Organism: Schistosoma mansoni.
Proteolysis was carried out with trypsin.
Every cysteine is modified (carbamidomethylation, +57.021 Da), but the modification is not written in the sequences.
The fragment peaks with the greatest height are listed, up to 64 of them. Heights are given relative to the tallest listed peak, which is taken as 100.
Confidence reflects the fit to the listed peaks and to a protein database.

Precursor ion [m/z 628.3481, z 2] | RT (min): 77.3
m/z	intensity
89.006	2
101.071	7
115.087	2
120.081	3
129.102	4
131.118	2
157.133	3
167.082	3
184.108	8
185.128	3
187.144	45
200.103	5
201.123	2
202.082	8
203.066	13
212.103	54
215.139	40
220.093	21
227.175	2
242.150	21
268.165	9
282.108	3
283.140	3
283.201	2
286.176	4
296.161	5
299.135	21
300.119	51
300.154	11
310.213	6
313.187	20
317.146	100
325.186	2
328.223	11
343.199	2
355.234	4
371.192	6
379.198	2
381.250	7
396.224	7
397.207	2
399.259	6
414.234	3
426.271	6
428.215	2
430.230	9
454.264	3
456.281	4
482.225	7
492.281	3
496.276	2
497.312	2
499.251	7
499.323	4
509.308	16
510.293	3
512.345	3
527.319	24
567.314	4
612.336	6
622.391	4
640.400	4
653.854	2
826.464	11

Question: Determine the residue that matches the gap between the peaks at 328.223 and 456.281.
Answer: The gap is 128.058, which matches glutamine (Q), residue mass 128.059.

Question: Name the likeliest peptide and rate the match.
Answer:
* TLLQAIADLPNS (99%)

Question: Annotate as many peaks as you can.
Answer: 220.09 is y2; 317.15 is y3; 430.23 is y4; 215.14 is b2; 328.22 is b3; 456.28 is b4; 527.32 is b5; 640.40 is b6; 826.46 is b8; 202.08 is y2-H2O; 203.07 is y2-NH3; 299.14 is y3-H2O; 300.12 is y3-NH3; 310.21 is b3-H2O; 509.31 is b5-H2O; 510.29 is b5-NH3; 622.39 is b6-H2O; 187.14 is a2; 499.32 is a5; 157.13 is internal-AI-CO; 184.11 is internal-PN-CO; 185.13 is internal-AI; 200.10 is internal-QA; 212.10 is internal-PN; 227.18 is internal-LL; 242.15 is internal-LQ; 300.15 is internal-IAD; 313.19 is internal-LQA; 325.19 is internal-LPN; 355.23 is internal-LLQ; 371.19 is internal-AIAD; 397.21 is internal-ADLP; 426.27 is internal-LLQA; 101.07 is imm Q

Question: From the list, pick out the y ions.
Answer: y2, y3 and y4.

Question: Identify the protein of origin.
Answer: Succinate--CoA ligase [ADP/GDP-forming] subunit alpha, mitochondrial (G4VI16), residues 336 to 347.